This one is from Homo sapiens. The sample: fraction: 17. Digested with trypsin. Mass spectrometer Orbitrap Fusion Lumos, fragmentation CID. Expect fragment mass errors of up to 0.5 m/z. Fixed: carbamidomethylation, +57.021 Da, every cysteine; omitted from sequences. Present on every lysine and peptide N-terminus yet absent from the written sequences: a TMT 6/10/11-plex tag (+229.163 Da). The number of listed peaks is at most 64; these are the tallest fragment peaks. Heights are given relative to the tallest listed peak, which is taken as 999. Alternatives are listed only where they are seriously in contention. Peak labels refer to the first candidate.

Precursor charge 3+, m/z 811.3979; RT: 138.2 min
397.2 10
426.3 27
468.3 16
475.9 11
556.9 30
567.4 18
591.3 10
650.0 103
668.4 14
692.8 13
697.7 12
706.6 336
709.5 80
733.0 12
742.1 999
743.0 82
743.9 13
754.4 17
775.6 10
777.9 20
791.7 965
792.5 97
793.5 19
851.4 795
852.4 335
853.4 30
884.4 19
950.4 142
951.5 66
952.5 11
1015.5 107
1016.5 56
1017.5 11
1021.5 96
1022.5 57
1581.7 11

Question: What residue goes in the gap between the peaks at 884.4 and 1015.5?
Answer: Subtraction gives 131.1, which matches the residue mass of methionine (M) (131.0).

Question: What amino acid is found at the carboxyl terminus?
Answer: Arginine [R].

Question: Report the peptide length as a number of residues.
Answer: Length: 18 residues.

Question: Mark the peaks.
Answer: {"y7": 851.4, "y7++": 426.3, "y8": 950.4, "y9": 1021.5, "y12++": 709.5, "b5": 884.4, "b6": 1015.5, "b7++": 556.9, "b8++": 650.0, "b9++": 706.6, "b10++": 742.1, "b11++": 791.7, "y7 iso1": 852.4, "y8 iso1": 951.5, "b6 iso1": 1016.5, "y9 iso1": 1022.5}

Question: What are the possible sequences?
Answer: QYFSEMPWLAVPYTDEAR
Chance of being right: 99%
Other possibilities: nothing close

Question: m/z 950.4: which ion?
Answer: m/z 950.4: y8, the last 8 residues (VPYTDEAR), charge 1+.

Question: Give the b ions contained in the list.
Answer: b5, b6, b7, b8, b9, b10 and b11.